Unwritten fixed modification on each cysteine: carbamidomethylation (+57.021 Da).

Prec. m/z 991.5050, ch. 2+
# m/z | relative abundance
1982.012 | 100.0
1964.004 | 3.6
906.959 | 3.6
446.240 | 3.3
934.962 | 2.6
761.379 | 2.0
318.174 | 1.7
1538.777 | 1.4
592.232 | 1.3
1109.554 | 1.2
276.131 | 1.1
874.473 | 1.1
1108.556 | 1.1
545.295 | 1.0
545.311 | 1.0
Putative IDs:
#1 IGFQVSELFDEEALKEK (good)
Chemical formula: C90H140N20O30
Precursor error: -4.5 ppm
Share of listed intensity explained: 89%
Bonds covered: 5 of 16
Measured neutral mass: 1980.995 Da
Residues whose order the peaks leave open: G2-Q4, S6-E7, F9-K17
Matched peaks: 1108.556 y9, 934.962 y16++, 446.240 b4, 545.311 b5, 761.379 b7, 874.473 b8, 1982.012 p, 1109.554 y9 isotope

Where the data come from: Digestion of the proteins employed trypsin.